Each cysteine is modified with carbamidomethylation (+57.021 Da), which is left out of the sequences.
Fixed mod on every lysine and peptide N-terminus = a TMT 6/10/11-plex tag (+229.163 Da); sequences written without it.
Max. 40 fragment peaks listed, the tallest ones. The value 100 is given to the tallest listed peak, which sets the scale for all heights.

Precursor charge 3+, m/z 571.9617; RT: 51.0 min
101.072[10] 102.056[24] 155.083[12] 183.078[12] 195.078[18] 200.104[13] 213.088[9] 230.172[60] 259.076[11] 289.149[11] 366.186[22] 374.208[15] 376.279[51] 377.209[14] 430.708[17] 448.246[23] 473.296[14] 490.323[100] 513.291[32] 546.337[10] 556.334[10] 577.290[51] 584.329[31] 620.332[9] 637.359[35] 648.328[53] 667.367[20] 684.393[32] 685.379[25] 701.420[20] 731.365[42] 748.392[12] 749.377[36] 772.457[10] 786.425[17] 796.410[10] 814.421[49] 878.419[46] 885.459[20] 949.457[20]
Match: M(+15.99)AEATEAQM(+15.99)NK, probability 99%
Modified residues: oxidation on M1 and oxidation on M9 | Monoisotopic mass: 1712.8479 Da | Cleavages seen: 10 of 10 | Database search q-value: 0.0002 | Protein match: ABC transporter related (Dhaf_3134, B8G096) | Position in protein: 108-118 | Taxon: Desulfitobacterium hafniense | Order not shown by the fragments: none
Peak annotations:
- immonium Q, 101.072
- immonium E, 102.056
- int AQ, 200.104
- whole tag, 230.172
- y1, 376.279
- b1, 377.209
- b2, 448.246
- y2-NH3, 473.296
- y2, 490.323
- b3-CH4SO, 513.291
- b3, 577.290
- b4-CH4SO, 584.329
- y3-NH3, 620.332
- y3, 637.359
- b4, 648.328
- b5-CH4SO, 685.379
- y4-CH4SO, 701.420
- b5-H2O, 731.365
- y4-NH3, 748.392
- b5, 749.377
- y5-CH4SO, 772.457
- b6-CH4SO, 814.421
- b6, 878.419
- b7-CH4SO, 885.459
- b7, 949.457

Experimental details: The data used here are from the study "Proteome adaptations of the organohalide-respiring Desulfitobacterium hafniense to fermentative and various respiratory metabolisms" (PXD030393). Material from Desulfitobacterium hafniense DCB-2 was analysed. The sample: strain: DCB-2; material: cells; extract: OFF-Gel peptide fraction; fraction: 01. The peptides come from proteins digested with trypsin. MS instrument: Orbitrap Fusion Lumos | fragmentation: HCD.